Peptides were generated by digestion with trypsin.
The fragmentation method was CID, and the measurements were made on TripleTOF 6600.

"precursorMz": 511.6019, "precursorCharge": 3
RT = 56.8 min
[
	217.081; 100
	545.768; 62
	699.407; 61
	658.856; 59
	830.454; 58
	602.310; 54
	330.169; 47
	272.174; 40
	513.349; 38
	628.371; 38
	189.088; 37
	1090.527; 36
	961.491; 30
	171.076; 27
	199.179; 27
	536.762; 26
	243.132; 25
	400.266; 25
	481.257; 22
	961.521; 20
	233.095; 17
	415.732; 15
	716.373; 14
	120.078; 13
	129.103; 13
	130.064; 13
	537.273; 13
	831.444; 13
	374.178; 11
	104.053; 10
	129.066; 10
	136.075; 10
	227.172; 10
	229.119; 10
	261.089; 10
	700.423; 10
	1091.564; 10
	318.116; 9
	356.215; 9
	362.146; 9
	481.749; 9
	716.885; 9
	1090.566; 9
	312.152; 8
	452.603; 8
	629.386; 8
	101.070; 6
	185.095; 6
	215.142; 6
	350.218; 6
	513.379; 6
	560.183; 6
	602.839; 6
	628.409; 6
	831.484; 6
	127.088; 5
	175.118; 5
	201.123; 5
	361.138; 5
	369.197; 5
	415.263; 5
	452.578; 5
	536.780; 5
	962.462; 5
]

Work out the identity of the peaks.
217.081 [b2], 545.768 [y9^2+], 699.407 [y6], 658.856 [y11^2+], 830.454 [y7], 602.310 [y10^2+], 330.169 [b3], 272.174 [y2], 513.349 [y4], 628.371 [y5], 189.088 [a2], 1090.527 [y9], 961.491 [y8], 536.762 [y9-H2O^2+], 243.132 [internal IE], 400.266 [y3], 481.257 [y8^2+], 233.095 [internal EM-CO], 415.732 [y7^2+], 716.373 [y12^2+], 104.053 [M immonium], 229.119 [internal DL], 261.089 [internal EM], 356.215 [internal LIE], 312.152 [b3-H2O], 175.118 [y1], 201.123 [internal DL-CO]

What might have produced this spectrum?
{"TDLIEMMADLKPR": "99%"}